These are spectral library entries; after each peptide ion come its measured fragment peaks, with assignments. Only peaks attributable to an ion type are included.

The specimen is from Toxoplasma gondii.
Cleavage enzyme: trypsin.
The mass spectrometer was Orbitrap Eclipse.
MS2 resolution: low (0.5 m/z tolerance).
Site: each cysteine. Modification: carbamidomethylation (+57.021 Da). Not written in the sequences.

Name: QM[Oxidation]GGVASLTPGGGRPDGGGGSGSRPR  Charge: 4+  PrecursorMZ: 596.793
175.11 4 y1
272.17 3 y2
276.06 4 b2
373.19 16 b4-NH3
444.34 19 y10 2+
472.22 9 b5-NH3
508.77 68 y17 3+
542.54 46 y18 3+
580.40 14 y19 3+
592.65 100 prec-H2O 4+
609.28 30 y20 3+
632.96 45 y21 3+
704.02 16 y24 3+
762.71 70 y17 2+
813.15 13 y18 2+
Assignment confidence: high, 99%

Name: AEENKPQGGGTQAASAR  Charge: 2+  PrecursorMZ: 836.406
173.13 4 a2
175.14 3 y1
201.04 8 b2
330.07 3 b3
372.32 9 y8-H2O 2+
444.14 8 b4
555.34 10 b5-NH3
572.36 6 b5
603.47 3 y6
615.00 22 y13 2+
671.77 33 y14 2+
704.32 11 y7
736.67 8 y15 2+
780.31 3 b7-NH3
797.56 7 b7
827.73 56 prec-H2O 2+
875.55 10 y10
876.48 4 y10 isotope
1003.57 6 y11
1004.50 4 y11 isotope
1100.64 100 y12
1101.67 41 y12 isotope
Assignment confidence: high, 99%

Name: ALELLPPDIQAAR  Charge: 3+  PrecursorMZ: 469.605
157.11 55 a2 or y1-H2O
175.13 26 y1
185.16 42 b2
310.20 31 b6-H2O 2+
314.20 39 b3
317.26 25 y3
385.93 35 y7 2+
425.49 10 b8 2+ or y8-H2O 2+
427.30 41 b4
434.40 100 y8 2+
445.31 52 y4
446.30 20 y4 isotope
540.36 14 b5
558.48 32 y5
637.51 11 b6
673.46 25 y6
770.52 54 y7
771.49 16 y7 isotope
867.58 29 y8
868.53 12 y8 isotope
Assignment confidence: high, 99%

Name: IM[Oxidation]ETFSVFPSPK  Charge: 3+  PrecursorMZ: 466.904
120.09 100 imm. F
129.14 18 y1-H2O
130.12 41 y1-NH3
147.19 25 y1
226.17 12 y2-H2O
244.16 42 y2
261.16 13 b2
331.24 22 y3
381.44 17 y7 2+
428.34 48 y4
473.28 12 b4-H2O
491.36 13 b4
575.39 25 y5
674.50 9 y6
761.52 13 y7
Assignment confidence: high, 99%

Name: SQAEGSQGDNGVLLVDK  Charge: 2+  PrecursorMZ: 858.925
129.13 46 y1-H2O
147.11 22 y1
199.07 17 b2-NH3
216.11 100 b2
262.21 58 y2
270.09 13 b3-NH3
287.20 45 b3
361.20 31 y3
388.18 15 a4
399.34 14 b4-NH3
416.27 22 b4
456.28 15 b5-NH3 or y4-H2O
473.24 13 b5
474.35 48 y4
475.28 13 y4 isotope
542.41 12 b6-H2O
570.41 15 y5-NH3 or y11-H2O 2+
587.45 52 y5
588.25 17 y5 isotope
686.48 20 y6
715.91 14 y14 2+
743.49 24 y7
751.58 20 y15 2+
815.50 17 y16 2+
850.00 37 prec-H2O 2+
1029.71 69 y10
1030.65 20 y10 isotope
1140.64 16 y11-NH3
1157.84 16 y11
1158.75 13 y11 isotope
1244.85 27 y12
1301.84 53 y13
1302.78 34 y13 isotope
1430.88 28 y14
1431.95 13 y14 isotope
1501.93 33 y15
1502.90 13 y15 isotope
Assignment confidence: high, 99%

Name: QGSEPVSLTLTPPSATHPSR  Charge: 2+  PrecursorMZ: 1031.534
169.17 10 b2-NH3
175.18 4 y1
255.16 3 b3-H2O
359.22 13 y3
384.25 7 b4-H2O
482.24 5 b5-NH3
496.37 3 y4
499.35 3 b5
581.32 9 b6-NH3
582.34 4 b6-NH3 isotope
597.43 5 y5
598.29 6 b6
650.41 5 y6-H2O
667.44 3 b7-H2O
798.47 6 b8
831.13 6 y16 2+
852.65 8 y8 or b17 2+
882.52 3 b9-NH3
931.59 3 y9-H2O
932.59 5 y9-NH3
949.60 96 y9
950.60 29 y9 isotope
967.65 100 y19 2+
1022.85 25 prec-H2O 2+
1050.61 30 y10
1051.61 12 y10 isotope
1095.65 5 b11-H2O
1163.71 16 y11
1164.82 9 y11 isotope
1264.84 29 y12
1265.78 15 y12 isotope
1377.85 11 y13
1378.94 4 y13 isotope
1464.94 19 y14
1465.96 9 y14 isotope
1564.04 5 y15
1661.04 18 y16
1662.02 10 y16 isotope
Assignment confidence: high, 99%